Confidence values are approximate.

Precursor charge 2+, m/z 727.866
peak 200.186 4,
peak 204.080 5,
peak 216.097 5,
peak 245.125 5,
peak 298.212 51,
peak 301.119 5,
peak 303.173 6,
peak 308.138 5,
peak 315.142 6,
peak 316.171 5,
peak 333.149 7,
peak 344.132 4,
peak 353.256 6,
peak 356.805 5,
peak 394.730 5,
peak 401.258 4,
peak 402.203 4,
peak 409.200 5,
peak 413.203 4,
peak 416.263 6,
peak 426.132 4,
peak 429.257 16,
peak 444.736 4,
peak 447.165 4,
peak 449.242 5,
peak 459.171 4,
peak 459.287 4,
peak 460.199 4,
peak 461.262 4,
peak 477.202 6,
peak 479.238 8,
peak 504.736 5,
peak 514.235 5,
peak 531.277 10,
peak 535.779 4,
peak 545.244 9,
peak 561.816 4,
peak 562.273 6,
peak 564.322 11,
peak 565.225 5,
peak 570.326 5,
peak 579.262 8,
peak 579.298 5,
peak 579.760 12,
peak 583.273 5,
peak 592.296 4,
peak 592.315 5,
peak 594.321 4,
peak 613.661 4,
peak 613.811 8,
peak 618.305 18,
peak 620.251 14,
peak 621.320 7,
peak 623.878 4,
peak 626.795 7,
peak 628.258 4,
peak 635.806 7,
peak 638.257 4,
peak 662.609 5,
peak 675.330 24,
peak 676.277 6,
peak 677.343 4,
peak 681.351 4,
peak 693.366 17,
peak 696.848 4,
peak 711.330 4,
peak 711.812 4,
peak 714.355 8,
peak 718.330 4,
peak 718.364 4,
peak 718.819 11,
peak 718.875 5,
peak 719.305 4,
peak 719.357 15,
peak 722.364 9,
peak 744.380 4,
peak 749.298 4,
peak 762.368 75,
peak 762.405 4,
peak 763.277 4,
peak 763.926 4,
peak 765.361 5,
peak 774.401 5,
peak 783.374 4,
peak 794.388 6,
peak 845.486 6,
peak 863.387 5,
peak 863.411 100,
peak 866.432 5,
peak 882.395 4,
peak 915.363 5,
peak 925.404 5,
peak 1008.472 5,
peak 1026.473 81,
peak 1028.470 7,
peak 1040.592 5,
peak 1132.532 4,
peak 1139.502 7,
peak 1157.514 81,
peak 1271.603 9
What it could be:
#1 ALIMYTSGSTGEPK	uncertain, 50%
#2 AIIMYTSGSTGEPK	uncertain, 50%
Neutral mass: 1453.717 Da
Peak assignments (best match):
y9 863.411
y10 1026.473
y11 1157.514
y8 762.368
b3 298.212
y7 675.330
y6 618.305
b6 693.366
b4 429.257
precursor-NH3++ 719.357
a5 564.322
y5 531.277
y11++ 579.262
y11-H2O 1139.502
y12-H2O++ 626.795
y12++ 635.806
b5 592.315
y10-H2O++ 504.736
y10-H2O 1008.472
a4 401.258
y4-NH3 413.203

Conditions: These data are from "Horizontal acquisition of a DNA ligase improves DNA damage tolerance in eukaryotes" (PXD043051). Source organism: Adineta vaga. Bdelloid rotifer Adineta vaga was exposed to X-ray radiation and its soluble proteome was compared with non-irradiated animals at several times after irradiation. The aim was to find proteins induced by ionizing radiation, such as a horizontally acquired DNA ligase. Experimental condition: material: whole animal soluble protein extract. Digested with trypsin. MS instrument: timsTOF Pro.